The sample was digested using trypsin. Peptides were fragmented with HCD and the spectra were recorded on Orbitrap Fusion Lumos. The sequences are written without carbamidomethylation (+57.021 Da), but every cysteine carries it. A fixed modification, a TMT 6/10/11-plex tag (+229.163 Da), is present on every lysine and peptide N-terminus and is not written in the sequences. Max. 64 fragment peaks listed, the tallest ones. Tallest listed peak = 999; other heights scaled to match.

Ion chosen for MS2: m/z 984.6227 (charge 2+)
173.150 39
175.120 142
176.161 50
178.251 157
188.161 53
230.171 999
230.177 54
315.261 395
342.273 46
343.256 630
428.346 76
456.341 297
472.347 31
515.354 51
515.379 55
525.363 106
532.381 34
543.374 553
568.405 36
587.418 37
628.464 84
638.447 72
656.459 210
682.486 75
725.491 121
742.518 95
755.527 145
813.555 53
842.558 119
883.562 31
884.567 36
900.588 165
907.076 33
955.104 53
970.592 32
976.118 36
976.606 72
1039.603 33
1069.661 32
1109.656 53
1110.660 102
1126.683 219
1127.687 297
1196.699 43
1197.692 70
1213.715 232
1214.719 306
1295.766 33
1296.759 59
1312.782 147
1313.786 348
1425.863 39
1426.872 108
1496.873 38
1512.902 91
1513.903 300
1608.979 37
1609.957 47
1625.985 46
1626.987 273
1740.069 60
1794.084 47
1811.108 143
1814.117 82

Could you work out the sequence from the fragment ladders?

With a charge of 2+, the precursor at m/z 984.6227 amounts to 1967.231 Da as a neutral molecule.

Start at 19.018 (water plus a proton) and follow the y series from the C-terminus:
y1 175.120: +156.102 = R
y2 532.381: +357.261 = K(+229.16)
y4 742.518: +210.137 = perhaps L/I + P (order unknown)
y5 813.555: +71.037 = A
y6 900.588: +87.033 = S
y8 1126.683: +226.095 = perhaps E + P (order unknown)
y9 1213.715: +87.032 = S
y10 1312.782: +99.067 = V
y11 1425.863: +113.081 = L/I
y12 1512.902: +87.039 = S
y13 1625.985: +113.083 = L/I
Final y -> MH+: 342.25 = L/I with the terminal +229.16

Start at 1.007 (a proton) and follow the b series from the N-terminus:
b1 343.256: +342.249 = L/I with the terminal +229.16
b2 456.341: +113.085 = L/I
b3 543.374: +87.033 = S
b4 656.459: +113.085 = L/I
b5 755.527: +99.068 = V
b6 842.558: +87.031 = S

Together the steps give LLSLVS<gap 226.095>SA<gap 210.137>KR, with each open stretch written as its mass. I and L are not distinguished.

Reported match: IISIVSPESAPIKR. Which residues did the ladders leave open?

226.095 = PE (calculated 226.095)
210.137 = PI (calculated 210.137)
Calculated mass 1967.218 Da; observed 1967.231 Da.

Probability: 99%
Peak labels:
175.120  y1
230.171  intact tag
315.261  a1
343.256  b1
428.346  a2
456.341  b2
515.354  y2-NH3
515.379  a3
525.363  b3-H2O
532.381  y2
543.374  b3
568.405  int(PIK)
628.464  a4
638.447  b4-H2O
656.459  b4
725.491  y4-NH3
742.518  y4
755.527  b5
813.555  y5
842.558  b6
883.562  y6-NH3
900.588  y6
1109.656  y8-NH3
1126.683  y8
1127.687  y8 iso1
1196.699  y9-NH3
1213.715  y9
1214.719  y9 iso1
1295.766  y10-NH3
1312.782  y10
1425.863  y11
1512.902  y12
1625.985  y13